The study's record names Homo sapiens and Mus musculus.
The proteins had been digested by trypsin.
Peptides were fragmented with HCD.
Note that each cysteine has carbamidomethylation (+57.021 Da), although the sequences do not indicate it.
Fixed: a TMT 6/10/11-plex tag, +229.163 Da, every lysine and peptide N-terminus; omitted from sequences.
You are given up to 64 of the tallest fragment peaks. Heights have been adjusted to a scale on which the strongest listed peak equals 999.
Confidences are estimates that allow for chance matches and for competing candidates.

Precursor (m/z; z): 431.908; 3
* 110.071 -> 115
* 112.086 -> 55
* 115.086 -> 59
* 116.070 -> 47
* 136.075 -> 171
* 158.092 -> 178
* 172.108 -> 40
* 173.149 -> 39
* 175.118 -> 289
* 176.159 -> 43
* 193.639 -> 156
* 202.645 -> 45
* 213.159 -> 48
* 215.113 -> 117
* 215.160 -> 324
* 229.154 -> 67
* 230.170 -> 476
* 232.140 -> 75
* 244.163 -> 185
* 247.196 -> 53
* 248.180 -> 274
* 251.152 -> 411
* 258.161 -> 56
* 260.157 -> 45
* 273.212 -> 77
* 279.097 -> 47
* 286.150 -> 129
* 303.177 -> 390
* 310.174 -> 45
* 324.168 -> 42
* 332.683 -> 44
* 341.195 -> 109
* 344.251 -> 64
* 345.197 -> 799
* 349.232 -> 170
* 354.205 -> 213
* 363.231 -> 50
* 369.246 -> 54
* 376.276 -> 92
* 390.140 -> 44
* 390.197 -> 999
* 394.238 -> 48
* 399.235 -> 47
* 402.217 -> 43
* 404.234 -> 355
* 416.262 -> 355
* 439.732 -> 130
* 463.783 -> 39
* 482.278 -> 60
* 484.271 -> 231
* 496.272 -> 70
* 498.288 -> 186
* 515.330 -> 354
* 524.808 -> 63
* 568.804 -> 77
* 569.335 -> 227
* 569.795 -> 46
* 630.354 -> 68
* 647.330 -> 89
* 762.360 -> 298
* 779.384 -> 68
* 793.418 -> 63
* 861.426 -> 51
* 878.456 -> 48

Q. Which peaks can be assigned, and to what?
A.
y1 +R 175.118
y2 +G 232.140
y3 +A 303.177
y4 +L 416.262
y5 +V 515.330
y6 +D 630.354
y7 +Y 793.418
b1^2 +R 193.639
b2^2 +D 251.152
b3^2 +Y 332.683
b4 +D 779.384
b4^2 390.197
b5 +V 878.456
b5^2 439.732
b6^2 +L 496.272
y1-17 158.092
y2-17 215.113
y3-17 286.150
y4-17 399.235
b2-17 484.271
b3-17 647.330
b3-17^2 324.168
b4-17 762.360
b5-17 861.426
internal-VL 213.159
internal-DY 279.097
R-17 immonium 112.086
Y immonium 136.075
intact tag 230.170

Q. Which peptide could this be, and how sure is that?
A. RDYDVLAGR
ID confidence: secure
Alternatives: nothing close

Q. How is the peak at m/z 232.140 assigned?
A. You are looking at y2 at m/z 232.140, which corresponds to the last 2 residues (GR), charge 1+.

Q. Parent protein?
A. Teneurin-2 (TENM2, Q9NT68, Homo sapiens), residues 2428 to 2436 (shared; other genes: 3).